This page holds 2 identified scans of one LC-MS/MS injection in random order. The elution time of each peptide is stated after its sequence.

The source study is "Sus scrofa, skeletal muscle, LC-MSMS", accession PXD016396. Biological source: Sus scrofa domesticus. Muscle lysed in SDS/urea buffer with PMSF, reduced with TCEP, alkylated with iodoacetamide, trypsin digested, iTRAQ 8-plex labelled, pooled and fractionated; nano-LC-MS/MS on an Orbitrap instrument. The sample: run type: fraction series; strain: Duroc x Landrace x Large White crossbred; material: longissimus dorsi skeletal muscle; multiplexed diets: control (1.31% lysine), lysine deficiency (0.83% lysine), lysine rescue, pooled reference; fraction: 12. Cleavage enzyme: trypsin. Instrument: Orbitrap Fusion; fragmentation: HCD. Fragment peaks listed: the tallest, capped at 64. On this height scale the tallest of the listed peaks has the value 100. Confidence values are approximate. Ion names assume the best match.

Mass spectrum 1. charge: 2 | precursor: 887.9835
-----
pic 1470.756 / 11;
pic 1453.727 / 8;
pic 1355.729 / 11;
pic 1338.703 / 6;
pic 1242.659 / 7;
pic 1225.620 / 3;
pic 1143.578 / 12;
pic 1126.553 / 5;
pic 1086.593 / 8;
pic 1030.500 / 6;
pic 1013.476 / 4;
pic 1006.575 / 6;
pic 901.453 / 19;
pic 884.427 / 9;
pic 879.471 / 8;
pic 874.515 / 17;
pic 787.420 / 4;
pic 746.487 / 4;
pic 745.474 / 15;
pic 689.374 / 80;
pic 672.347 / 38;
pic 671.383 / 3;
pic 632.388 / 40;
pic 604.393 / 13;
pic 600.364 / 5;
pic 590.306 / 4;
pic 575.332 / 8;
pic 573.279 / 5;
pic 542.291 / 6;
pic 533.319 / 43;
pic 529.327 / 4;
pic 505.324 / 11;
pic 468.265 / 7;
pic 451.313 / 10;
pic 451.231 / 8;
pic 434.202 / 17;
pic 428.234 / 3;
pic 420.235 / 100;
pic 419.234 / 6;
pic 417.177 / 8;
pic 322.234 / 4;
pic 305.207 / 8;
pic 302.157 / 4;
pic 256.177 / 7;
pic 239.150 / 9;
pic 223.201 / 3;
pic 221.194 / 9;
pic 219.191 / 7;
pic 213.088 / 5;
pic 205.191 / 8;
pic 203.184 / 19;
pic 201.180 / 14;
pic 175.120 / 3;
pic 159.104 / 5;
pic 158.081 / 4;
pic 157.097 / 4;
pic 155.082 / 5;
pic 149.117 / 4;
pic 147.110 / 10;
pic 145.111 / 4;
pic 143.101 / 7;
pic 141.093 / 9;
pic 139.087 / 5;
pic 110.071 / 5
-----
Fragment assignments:
y4	434.20
y5	590.31
y6	689.37
y8	901.45
y8^2+	451.23
y9	1030.50
y10	1143.58
y11	1242.66
y12	1355.73
b1	420.24
b2	533.32
b3	632.39
b4	745.47
b5	874.52
b7	1086.59
b9^2+	671.38
y4-NH3	417.18
y5-NH3	573.28
y6-NH3	672.35
y8-NH3	884.43
y9-NH3	1013.48
y10-NH3	1126.55
y11-NH3	1225.62
y12-NH3	1338.70
a2	505.32
a3	604.39
precursor-NH3^2+	879.47
internal PG	155.08
internal PD	213.09
internal VR	256.18
Top candidate: [iTRAQ8plex]-DLVIEPDVRPGFN
Reliability: 99%
Other candidates: nothing close
RT (min): 56.1

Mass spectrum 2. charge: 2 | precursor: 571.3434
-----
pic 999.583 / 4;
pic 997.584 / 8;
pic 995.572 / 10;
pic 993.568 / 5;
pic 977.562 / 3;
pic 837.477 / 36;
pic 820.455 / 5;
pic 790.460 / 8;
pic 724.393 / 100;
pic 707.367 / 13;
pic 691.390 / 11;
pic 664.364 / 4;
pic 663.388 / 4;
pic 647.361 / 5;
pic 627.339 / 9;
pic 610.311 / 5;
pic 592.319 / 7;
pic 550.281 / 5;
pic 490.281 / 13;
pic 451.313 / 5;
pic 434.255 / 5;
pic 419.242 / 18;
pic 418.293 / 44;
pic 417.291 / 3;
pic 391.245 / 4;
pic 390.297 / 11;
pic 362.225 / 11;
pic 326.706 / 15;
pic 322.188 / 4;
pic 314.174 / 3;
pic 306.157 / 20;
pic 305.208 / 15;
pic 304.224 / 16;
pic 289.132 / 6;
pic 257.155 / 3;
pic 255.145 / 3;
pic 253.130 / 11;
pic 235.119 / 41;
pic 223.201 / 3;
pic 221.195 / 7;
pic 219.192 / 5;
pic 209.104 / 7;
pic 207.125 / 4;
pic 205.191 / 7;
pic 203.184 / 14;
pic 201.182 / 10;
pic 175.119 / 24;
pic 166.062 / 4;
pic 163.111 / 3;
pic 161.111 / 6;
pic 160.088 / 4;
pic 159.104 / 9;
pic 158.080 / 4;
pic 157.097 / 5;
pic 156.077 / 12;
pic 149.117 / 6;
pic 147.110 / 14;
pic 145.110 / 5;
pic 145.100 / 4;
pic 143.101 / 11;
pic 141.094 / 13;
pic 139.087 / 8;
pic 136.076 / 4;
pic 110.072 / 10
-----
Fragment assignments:
y1	175.12
y2	306.16
y3	419.24
y4	490.28
y5	627.34
y5^2+	314.17
y6	724.39
b1	418.29
b4^2+	362.23
y2-NH3	289.13
y5-NH3	610.31
y6-NH3	707.37
a1	390.30
internal PH-CO	207.13
internal HA	209.10
internal PH	235.12
internal HAI	322.19
internal PHAIM	550.28
imm H	110.07
Top candidate: [iTRAQ8plex]-LPHAIMR
Reliability: 99%
Other candidates: nothing close
RT (min): 30.7